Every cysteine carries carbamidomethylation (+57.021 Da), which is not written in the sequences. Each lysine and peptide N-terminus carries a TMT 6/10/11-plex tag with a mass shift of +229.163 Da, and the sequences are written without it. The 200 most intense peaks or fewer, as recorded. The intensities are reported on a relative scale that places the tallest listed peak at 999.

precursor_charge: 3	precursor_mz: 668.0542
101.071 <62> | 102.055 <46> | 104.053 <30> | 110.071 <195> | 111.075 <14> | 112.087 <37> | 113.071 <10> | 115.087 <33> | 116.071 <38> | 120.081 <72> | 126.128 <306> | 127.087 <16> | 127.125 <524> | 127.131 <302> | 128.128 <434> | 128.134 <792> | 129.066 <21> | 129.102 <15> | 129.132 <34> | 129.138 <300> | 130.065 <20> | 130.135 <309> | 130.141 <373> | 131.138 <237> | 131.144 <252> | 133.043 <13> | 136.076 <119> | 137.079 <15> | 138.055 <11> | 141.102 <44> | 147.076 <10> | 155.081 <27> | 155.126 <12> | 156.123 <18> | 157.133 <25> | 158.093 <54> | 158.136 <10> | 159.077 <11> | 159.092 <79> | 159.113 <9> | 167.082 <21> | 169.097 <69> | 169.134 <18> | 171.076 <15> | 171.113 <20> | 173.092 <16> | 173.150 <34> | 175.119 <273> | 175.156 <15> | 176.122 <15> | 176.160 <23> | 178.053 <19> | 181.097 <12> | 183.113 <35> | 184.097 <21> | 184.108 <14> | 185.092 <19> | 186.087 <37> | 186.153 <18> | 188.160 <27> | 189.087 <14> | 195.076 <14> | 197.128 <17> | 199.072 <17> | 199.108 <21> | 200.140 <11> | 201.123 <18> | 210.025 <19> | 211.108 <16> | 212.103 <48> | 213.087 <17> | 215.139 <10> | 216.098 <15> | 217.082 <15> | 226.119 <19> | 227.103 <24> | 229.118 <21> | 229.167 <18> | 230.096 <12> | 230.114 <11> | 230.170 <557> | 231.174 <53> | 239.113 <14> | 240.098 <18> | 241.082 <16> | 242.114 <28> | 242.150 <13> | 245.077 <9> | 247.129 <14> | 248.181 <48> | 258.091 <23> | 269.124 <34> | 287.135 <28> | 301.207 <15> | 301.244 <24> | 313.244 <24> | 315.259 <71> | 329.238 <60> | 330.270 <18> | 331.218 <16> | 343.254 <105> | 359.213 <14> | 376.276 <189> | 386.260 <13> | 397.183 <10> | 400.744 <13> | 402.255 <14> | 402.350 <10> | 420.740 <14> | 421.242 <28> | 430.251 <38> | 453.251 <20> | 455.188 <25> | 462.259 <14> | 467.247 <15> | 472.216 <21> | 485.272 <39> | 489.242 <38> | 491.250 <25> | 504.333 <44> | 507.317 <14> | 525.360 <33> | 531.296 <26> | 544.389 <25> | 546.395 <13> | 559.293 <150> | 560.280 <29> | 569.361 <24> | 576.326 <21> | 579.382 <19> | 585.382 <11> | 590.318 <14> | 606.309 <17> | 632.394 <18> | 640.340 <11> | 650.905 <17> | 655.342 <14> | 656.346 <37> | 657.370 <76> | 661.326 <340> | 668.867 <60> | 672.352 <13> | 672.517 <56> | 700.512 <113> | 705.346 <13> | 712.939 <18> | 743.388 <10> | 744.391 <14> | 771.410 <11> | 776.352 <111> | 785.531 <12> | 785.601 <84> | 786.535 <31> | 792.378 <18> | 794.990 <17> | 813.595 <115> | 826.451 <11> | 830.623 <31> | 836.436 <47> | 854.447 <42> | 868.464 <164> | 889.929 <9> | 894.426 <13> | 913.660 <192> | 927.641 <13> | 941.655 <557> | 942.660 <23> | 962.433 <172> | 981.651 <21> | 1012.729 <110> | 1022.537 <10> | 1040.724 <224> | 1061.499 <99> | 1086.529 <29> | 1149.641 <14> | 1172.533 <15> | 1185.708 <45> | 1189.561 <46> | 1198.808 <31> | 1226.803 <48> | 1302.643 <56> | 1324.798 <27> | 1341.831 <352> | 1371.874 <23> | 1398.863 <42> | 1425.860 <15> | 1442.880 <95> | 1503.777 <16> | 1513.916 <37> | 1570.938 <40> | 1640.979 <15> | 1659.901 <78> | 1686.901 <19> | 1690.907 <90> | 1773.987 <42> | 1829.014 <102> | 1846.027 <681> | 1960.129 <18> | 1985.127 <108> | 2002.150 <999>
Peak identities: 175.119 is y_1 +R, 489.242 is y_4 +GQE, 560.280 is y_5 +A, 661.326 is y_6 +T, 776.352 is y_7 +D, 962.433 is y_8 +W, 1061.499 is y_9 +V, 1189.561 is y_10 +Q, 1302.643 is y_11 +L, 1659.901 is y_12 +K, 343.254 is b_1 +I, 700.512 is b_2 +K, 813.595 is b_3 +L, 941.655 is b_4 +Q, 1040.724 is b_5 +V, 1226.803 is b_6 +W, 1341.831 is b_7 +D, 1442.880 is b_8 +T, 1513.916 is b_9 +A, 1570.938 is b_10 +G, 158.093 is y_1-17, 287.135 is y_2-17, 472.216 is y_4-17, 1172.533 is y_10-17, 1324.798 is b_7-17, 1425.860 is b_8-17, 712.939 is b_8-18^2+, 315.259 is a_1, 672.517 is a_2, 785.601 is a_3, 913.660 is a_4, 1012.729 is a_5, 1198.808 is a_6, 2002.150 is precursor, 212.103 is int TAG-18, 230.114 is int TAG, 101.071 is Q immonium, 102.055 is E immonium, 112.087 is R-17 immonium, 159.092 is W immonium, 230.170 is intact tag, 126.128 is reporter ion, 127.125 is reporter ion, 127.131 is reporter ion, 128.128 is reporter ion, 128.134 is reporter ion, 129.132 is reporter ion, 129.138 is reporter ion, 130.135 is reporter ion, 130.141 is reporter ion, 131.138 is reporter ion, 131.144 is reporter ion, 176.122 is y_1 M+1, 231.174 is intact tag M+1, 942.660 is b_4 M+1
Assignment: IKLQVWDTAGQER (99%)
Modifications: only the fixed ones
Calculated mass: 2001.1413 Da
Share of listed intensity explained: 66%
Backbone bonds with an ion: 11 of 12
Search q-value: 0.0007
From protein: Ras-related protein Rab-13 (RAB13, P51153)
Observed mass: 2001.141 Da
Order not shown by the fragments: Q11-E12

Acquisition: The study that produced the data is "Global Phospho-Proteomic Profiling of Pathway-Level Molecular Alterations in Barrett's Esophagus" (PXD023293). The sample material stems from Homo sapiens. The sample: material: esophageal biopsy; multiplexed: Barrett's esophagus, paired adjacent normal and non-Barrett's control biopsies. Proteolysis was carried out with trypsin. Run on Q Exactive HF-X. Multiply charged fragments may be listed at their singly charged m/z, since the data were charge-deconvoluted.